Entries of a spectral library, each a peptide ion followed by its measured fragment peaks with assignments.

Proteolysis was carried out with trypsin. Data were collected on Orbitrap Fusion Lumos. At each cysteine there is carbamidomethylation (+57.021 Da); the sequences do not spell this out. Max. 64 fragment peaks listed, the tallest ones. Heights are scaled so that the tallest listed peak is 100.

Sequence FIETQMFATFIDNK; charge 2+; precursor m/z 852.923
{102.055, 7%} "imm(E)"|{110.071, 8%}|{120.081, 58%} "imm(F)"|{129.102, 21%} "y1-18"
{130.086, 8%} "y1-17"|{136.075, 20%}|{147.113, 15%} "y1"|{213.086, 9%}
{218.149, 13%}|{226.117, 8%}|{230.113, 13%}|{233.164, 100%} "a2"
{242.113, 26%}|{243.134, 6%}|{244.129, 13%} "y2-17"|{249.124, 9%}
{249.159, 6%}|{261.157, 70%} "b2"|{270.108, 82%}|{272.123, 17%}
{302.149, 13%}|{311.139, 8%}|{323.135, 8%}|{331.236, 10%}
{341.142, 16%}|{341.219, 13%}|{359.157, 12%} "y3-17"|{365.192, 12%}
{369.176, 23%}|{376.182, 24%} "y3"|{390.202, 18%} "b3"|{398.237, 17%}
{407.193, 9%}|{435.188, 9%}|{438.196, 13%}|{456.209, 10%}
{489.268, 16%} "y4"|{527.354, 29%}|{535.300, 10%}|{582.256, 6%}
{585.270, 10%}|{636.339, 18%} "y5"|{702.351, 7%}|{719.424, 10%}
{737.381, 25%} "y6"|{754.488, 7%}|{808.411, 23%} "y7"|{811.451, 12%}
{848.463, 10%}|{891.549, 23%}|{955.487, 27%} "y8"|{1004.625, 20%}
{1011.519, 33%}|{1066.529, 10%}|{1086.523, 17%} "y9"|{1103.698, 7%}
{1124.603, 21%}|{1125.620, 13%}|{1179.615, 10%}|{1271.674, 25%}
{1315.621, 6%} "y11"|{1337.800, 14%}|{1338.785, 10%}|{1445.689, 7%}
How sure: 0.99

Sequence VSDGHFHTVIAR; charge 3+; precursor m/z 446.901
{110.071, 33%} "imm(H)"|{120.080, 5%} "imm(F)"|{129.092, 6%}|{129.102, 100%}
{129.113, 5%} "imm(R)"|{130.086, 12%}|{136.075, 7%}|{147.112, 17%}
{156.076, 15%}|{158.092, 4%} "y1-17"|{159.113, 9%} "a2"|{167.093, 8%}
{175.119, 24%} "y1"|{183.112, 8%}|{187.107, 5%} "b2"|{195.087, 10%}
{229.131, 5%} "y2-17"|{235.118, 12%}|{242.185, 5%}|{246.155, 5%} "y2"
{285.134, 6%}|{310.116, 9%} "DGH internal"|{319.173, 11%}|{330.189, 4%}
{331.194, 5%}|{342.155, 6%} "GHF internal"|{348.200, 4%}|{359.242, 9%} "y3"
{369.152, 17%}|{388.220, 19%}|{390.178, 7%}|{397.147, 17%} "SDGH internal"
{402.188, 10%}|{429.195, 6%}|{458.310, 10%} "y4"|{489.247, 5%}
{500.246, 8%}|{505.252, 15%}|{516.219, 5%}|{544.218, 5%}
{559.355, 25%} "y5"|{576.797, 7%} "y10^2+"|{577.305, 7%}|{612.285, 6%}
{632.340, 5%}|{650.327, 20%}|{665.274, 19%}|{666.291, 12%}
{678.407, 7%} "y6-18"|{696.414, 57%} "y6"|{709.333, 8%}|{762.296, 6%}
{765.387, 4%}|{766.350, 7%}|{779.323, 28%}|{803.373, 5%}
{825.468, 4%} "y7-18"|{843.482, 52%} "y7"|{980.543, 10%} "y8"|{1001.511, 11%}
{1037.568, 22%} "y9"|{1096.542, 55%}|{1221.613, 22%} "y11-18"|{1239.621, 44%} "y11"
How sure: 0.99

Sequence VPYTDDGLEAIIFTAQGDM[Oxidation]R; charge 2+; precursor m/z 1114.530
{136.075, 34%} "imm(Y)"|{169.133, 33%} "a2"|{175.119, 12%} "y1"|{178.213, 7%}
{197.128, 38%} "b2"|{233.128, 32%}|{258.156, 68%} "y2-64"|{261.123, 35%}
{283.140, 10%}|{322.154, 42%} "y2"|{344.158, 11%} "PYT-18 internal"|{360.192, 12%} "b3"
{362.170, 24%} "PYT internal"|{430.204, 8%} "y4-64"|{459.189, 8%}|{461.238, 8%} "b4"
{477.197, 46%} "PYTD internal"|{494.203, 9%} "y4"|{558.260, 14%} "b5-18"|{574.215, 6%}
{576.267, 6%} "b5"|{592.225, 48%} "PYTDD internal"|{629.298, 22%} "y6-64"|{631.233, 18%}
{649.249, 9%} "PYTDDG internal"|{684.286, 7%}|{691.292, 15%} "b6"|{693.298, 15%} "y6"
{702.292, 12%}|{730.344, 33%} "y7-64"|{734.334, 27%}|{744.320, 11%}
{762.329, 14%}|{794.346, 23%} "y7"|{833.402, 22%}|{863.383, 7%}
{873.359, 10%}|{877.415, 69%} "y8-64"|{891.373, 17%}|{941.412, 51%} "y8"
{944.402, 14%}|{962.405, 33%}|{990.496, 100%} "y9-64"|{1054.497, 46%} "y9"
{1061.485, 15%} "b10"|{1075.499, 17%}|{1103.584, 57%} "y10-64"|{1167.577, 28%} "y10"
{1174.615, 79%} "y11-64"|{1182.471, 12%}|{1238.619, 28%} "y11"|{1243.512, 9%}
{1303.662, 65%} "y12-64"|{1367.650, 9%} "y12"|{1368.665, 12%} "y12 M+1"|{1416.754, 7%} "y13-64"
{1473.759, 48%} "y14-64"|{1537.749, 15%}|{1588.779, 16%} "b15-18"|{1627.665, 19%}
{1703.792, 7%}|{1704.814, 12%}|{1804.865, 21%} "y17-64"|{1968.936, 9%}
How sure: 0.99

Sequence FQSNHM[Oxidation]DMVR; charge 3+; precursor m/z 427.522
{103.054, 2%}|{110.071, 26%} "imm(H)"|{120.081, 100%} "imm(F)"|{129.102, 2%}
{130.086, 2%}|{131.049, 4%}|{136.062, 4%}|{136.074, 2%}
{147.113, 3%}|{158.092, 3%} "y1-17"|{165.102, 18%}|{167.092, 2%}
{175.119, 15%} "y1"|{186.091, 2%}|{195.088, 2%}|{197.128, 2%}
{199.071, 2%}|{242.080, 4%}|{252.108, 3%} "NH internal"|{259.108, 3%} "b2-17"
{272.170, 2%}|{274.187, 3%} "y2"|{276.134, 3%} "b2"|{300.157, 2%}
{321.128, 2%} "SNH-18 internal"|{322.115, 3%}|{331.197, 2%}|{333.196, 2%}
{339.140, 3%} "SNH internal"|{401.669, 2%}|{405.227, 12%} "y3"|{407.736, 2%}
{410.180, 2%}|{419.185, 2%}|{422.177, 5%}|{444.691, 2%}
{450.171, 3%}|{459.698, 2%} "y7^2+"|{473.257, 4%}|{495.202, 2%}
{503.217, 4%} "y8^2+"|{508.776, 6%}|{517.729, 5%}|{520.254, 14%} "y4"
{526.239, 5%}|{556.324, 3%}|{558.241, 3%} "y9-18^2+"|{576.268, 2%}
{603.292, 28%} "y5-64"|{641.340, 2%}|{648.240, 3%}|{667.291, 7%} "y5"
{716.426, 2%}|{740.348, 29%} "y6-64"|{741.361, 2%}|{804.347, 12%} "y6"
{820.342, 6%}|{854.398, 2%} "y7-64"|{924.399, 12%}|{941.419, 9%} "y8-64"
{1035.431, 14%}|{1052.457, 35%}|{1099.436, 3%}|{1116.459, 8%} "y9-17"
How sure: 0.99

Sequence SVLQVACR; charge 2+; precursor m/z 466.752
{104.053, 32%}|{110.071, 26%}|{114.091, 5%}|{120.081, 6%}
{127.087, 6%}|{129.102, 16%}|{130.086, 9%}|{131.118, 12%}
{133.043, 10%} "imm(C(cam))"|{136.075, 8%}|{142.085, 5%}|{147.113, 11%}
{159.090, 4%}|{159.113, 94%} "a2"|{169.097, 3%} "b2-18"|{173.128, 4%}
{174.058, 6%}|{175.119, 22%} "y1"|{178.192, 4%}|{183.111, 4%}
{187.107, 83%} "b2"|{200.139, 7%}|{201.069, 8%}|{201.123, 4%}
{218.150, 13%}|{219.079, 6%}|{223.155, 3%}|{225.123, 7%}
{239.113, 8%}|{242.150, 29%} "LQ internal"|{247.074, 6%}|{251.150, 4%}
{262.085, 4%}|{290.080, 4%}|{300.191, 5%} "b3"|{317.218, 7%}
{318.123, 9%} "y2-17"|{324.145, 5%}|{335.148, 8%} "y2"|{389.159, 8%} "y3-17"
{406.186, 44%} "y3"|{418.264, 6%}|{449.218, 4%}|{495.252, 4%}
{503.294, 4%}|{505.254, 90%} "y4"|{528.182, 4%}|{537.236, 4%}
{555.328, 3%}|{562.250, 3%}|{615.300, 15%}|{615.307, 6%}
{615.829, 5%}|{616.286, 25%} "y5-17"|{633.312, 73%} "y5"|{641.273, 4%}
{711.354, 4%}|{729.367, 4%} "y6-17"|{741.401, 3%}|{746.395, 100%} "y6"
{778.328, 6%}|{878.461, 6%}|{1184.512, 13%}|{1518.715, 9%}
How sure: 0.99